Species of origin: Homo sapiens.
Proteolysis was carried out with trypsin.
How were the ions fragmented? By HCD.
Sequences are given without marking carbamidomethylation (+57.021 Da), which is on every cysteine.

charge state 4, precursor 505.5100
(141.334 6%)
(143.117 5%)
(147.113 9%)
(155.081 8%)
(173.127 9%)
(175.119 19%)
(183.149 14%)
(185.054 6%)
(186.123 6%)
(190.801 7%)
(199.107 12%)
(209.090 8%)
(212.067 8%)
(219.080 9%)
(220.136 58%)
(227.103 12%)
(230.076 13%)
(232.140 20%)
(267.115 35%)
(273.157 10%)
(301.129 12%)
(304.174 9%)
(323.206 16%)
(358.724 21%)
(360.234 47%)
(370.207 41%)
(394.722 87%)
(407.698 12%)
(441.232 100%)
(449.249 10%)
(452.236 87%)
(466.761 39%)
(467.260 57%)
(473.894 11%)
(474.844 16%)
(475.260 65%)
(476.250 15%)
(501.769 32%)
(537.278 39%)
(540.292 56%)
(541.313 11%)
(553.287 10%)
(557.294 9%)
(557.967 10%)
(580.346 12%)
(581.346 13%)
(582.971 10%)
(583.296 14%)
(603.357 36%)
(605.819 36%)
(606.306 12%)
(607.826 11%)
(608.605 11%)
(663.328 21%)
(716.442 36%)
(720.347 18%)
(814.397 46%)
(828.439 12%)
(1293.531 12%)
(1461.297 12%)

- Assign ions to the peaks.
  y1 147.113, b3 273.157, KPP internal 323.206, y6^2 358.724, y3 360.234, b4 370.207, b5-18 449.249, y8^2 466.761, b5 467.260, y4 475.260, y9^2 540.292, b6 580.346, y15^3 582.971, y5 603.357, y10^2 605.819, y11^2 663.328, y6 716.442, y12^2 720.347

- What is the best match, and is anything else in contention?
  1. SGKPPINDMFTDLKDGRK | 90%

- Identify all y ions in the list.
  y1, y3, y4, y5, y6, y8, y9, y10, y11, y12 and y15.

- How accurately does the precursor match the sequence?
  Calculated m/z: 505.5137; error: -7.2 ppm.

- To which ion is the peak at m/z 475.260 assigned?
  The peak at m/z 475.260 is y4: the last 4 residues (DGRK), charge 1+.